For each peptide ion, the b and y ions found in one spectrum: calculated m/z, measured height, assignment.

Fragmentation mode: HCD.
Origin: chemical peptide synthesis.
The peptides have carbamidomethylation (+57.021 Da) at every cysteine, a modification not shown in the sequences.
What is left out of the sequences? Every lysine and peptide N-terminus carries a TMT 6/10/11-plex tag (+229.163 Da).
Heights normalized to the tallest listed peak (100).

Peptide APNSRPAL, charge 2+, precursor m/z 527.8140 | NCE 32
203.139: 2 = y(2)
300.192: 38 = y(3)
301.207: 69 = b(1)
377.714: 8 = y(7)²⁺
378.222: 100 = b(5)²⁺
426.748: 1 = b(6)²⁺
456.293: 1 = y(4)
462.267: 13 = b(7)²⁺
512.303: 11 = b(3)
543.325: 2 = y(5)
599.335: 5 = b(4)
657.368: 1 = y(6)
754.421: 44 = y(7)
755.436: 20 = b(5)

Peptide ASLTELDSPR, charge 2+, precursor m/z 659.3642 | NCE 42
175.119: 50 = y(1)
272.172: 26 = y(2)
301.207: 26 = b(1)
359.204: 100 = y(3)
388.239: 35 = b(2)
474.231: 4 = y(4)
501.323: 26 = b(3)
587.315: 12 = y(5)
602.371: 24 = b(4)
716.357: 3 = y(6)
731.414: 45 = b(5)
817.405: 6 = y(7)
844.498: 8 = b(6)
930.489: 4 = y(8)
959.525: 29 = b(7)
1017.521: 9 = y(9)
1046.557: 4 = b(8)
1143.609: 4 = b(9)

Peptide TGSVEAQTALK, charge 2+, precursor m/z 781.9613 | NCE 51
331.218: 34 = b(1)
376.276: 36 = y(1)
388.239: 39 = b(2)
475.271: 100 = b(3)
489.360: 11 = y(2)
560.397: 8 = y(3)
574.340: 37 = b(4)
661.445: 4 = y(4)
703.382: 62 = b(5)
774.419: 18 = b(6)
902.478: 10 = b(7)
1003.526: 2 = b(8)

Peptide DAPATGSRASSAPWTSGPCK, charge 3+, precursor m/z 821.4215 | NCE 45
317.183: 3 = y(3)²⁺
345.197: 100 = b(1)
376.276: 36 = y(1)
416.234: 35 = b(2)
493.267: 5 = b(8)²⁺
513.287: 8 = b(3)
536.306: 12 = y(2)
584.324: 23 = b(4)
615.817: 4 = b(11)²⁺
633.359: 30 = y(3)
651.336: 7 = b(12)²⁺
685.372: 15 = b(5)
690.381: 31 = y(4)
699.862: 4 = b(13)²⁺
742.393: 8 = b(6)
777.413: 22 = y(5)
792.902: 2 = b(14)²⁺
829.425: 9 = b(7)
843.426: 2 = b(15)²⁺
878.460: 14 = y(6)
1059.534: 4 = y(19)²⁺
1064.540: 4 = y(7)
1143.596: 3 = b(10)
1161.592: 12 = y(8)

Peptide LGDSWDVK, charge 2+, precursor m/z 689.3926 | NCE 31
343.254: 26 = b(1)
376.276: 29 = y(1)
400.276: 7 = b(2)
475.344: 100 = y(2)
515.303: 91 = b(3)
590.371: 12 = y(3)
602.335: 10 = b(4)
776.450: 8 = y(4)
788.414: 6 = b(5)
863.482: 69 = y(5)
903.441: 81 = b(6)
978.509: 5 = y(6)
1002.509: 13 = b(7)
1035.531: 32 = y(7)

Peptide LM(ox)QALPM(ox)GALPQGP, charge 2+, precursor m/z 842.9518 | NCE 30
116.071: 2 = y(1)
173.092: 4 = y(2)
301.151: 7 = y(3)
343.254: 1 = b(1)
398.203: 100 = y(4)
490.290: 2 = b(2)
511.287: 7 = y(5)
618.348: 2 = b(3)
689.385: 12 = b(4)
802.469: 72 = b(5)
883.434: 4 = y(9)
1103.579: 2 = b(8)
1174.616: 17 = b(9)
1287.700: 39 = b(10)

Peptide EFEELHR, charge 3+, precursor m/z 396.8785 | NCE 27
156.593: 20 = y(2)²⁺
175.119: 37 = y(1)
213.135: 38 = y(3)²⁺
277.656: 10 = y(4)²⁺
312.178: 91 = y(2)
342.177: 2 = y(5)²⁺
359.213: 57 = b(1)
415.711: 2 = y(6)²⁺
425.262: 73 = y(3)
506.281: 100 = b(2)
507.758: 2 = b(6)²⁺
554.305: 54 = y(4)
635.324: 68 = b(3)
683.347: 6 = y(5)
764.366: 54 = b(4)
830.416: 1 = y(6)
877.450: 5 = b(5)

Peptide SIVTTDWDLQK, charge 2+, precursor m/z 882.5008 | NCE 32
317.202: 86 = b(1)
376.276: 88 = y(1)
430.286: 100 = b(2)
504.334: 39 = y(2)
529.355: 78 = b(3)
617.418: 85 = y(3)
630.402: 28 = b(4)
731.450: 10 = b(5)
732.445: 17 = y(4)
846.477: 54 = b(6)
918.525: 39 = y(5)
1032.556: 5 = b(7)
1033.552: 12 = y(6)
1134.599: 12 = y(7)
1147.583: 28 = b(8)
1235.647: 20 = y(8)
1260.667: 6 = b(9)
1334.715: 11 = y(9)
1388.726: 5 = b(10)
1447.799: 3 = y(10)

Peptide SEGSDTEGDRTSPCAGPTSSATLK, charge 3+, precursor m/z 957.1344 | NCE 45
317.202: 38 = b(1)
376.276: 100 = y(1)
446.245: 44 = b(2)
489.360: 38 = y(2)
503.266: 16 = b(3)
590.298: 18 = b(4)
590.407: 39 = y(3)
632.286: 12 = b(10)²⁺
661.445: 14 = y(4)
705.325: 98 = b(5)
748.477: 16 = y(5)
806.373: 23 = b(6)
835.509: 15 = y(6)
854.868: 12 = b(14)²⁺
890.386: 10 = b(15)²⁺
918.897: 6 = b(16)²⁺
935.416: 30 = b(7)
936.556: 7 = y(7)
992.437: 12 = b(8)
1017.947: 8 = b(18)²⁺
1033.609: 12 = y(8)
1090.631: 16 = y(9)
1107.464: 43 = b(9)
1161.668: 7 = y(10)

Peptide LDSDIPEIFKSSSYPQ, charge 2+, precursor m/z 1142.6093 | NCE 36
147.076: 6 = y(1)
244.129: 21 = y(2)
343.254: 15 = b(1)
407.193: 3 = y(3)
458.281: 29 = b(2)
545.313: 4 = b(3)
660.340: 100 = b(4)
773.424: 34 = b(5)
808.969: 15 = b(10)²⁺
852.485: 10 = b(11)²⁺
870.477: 3 = b(6)
896.001: 16 = b(12)²⁺
939.517: 36 = b(13)²⁺
999.520: 16 = b(7)
1021.048: 34 = b(14)²⁺
1025.547: 9 = y(7)
1069.575: 5 = b(15)²⁺
1112.604: 11 = b(8)
1172.615: 9 = y(8)
1259.672: 5 = b(9)
1285.699: 3 = y(9)
1511.794: 18 = y(11)
1624.878: 5 = y(12)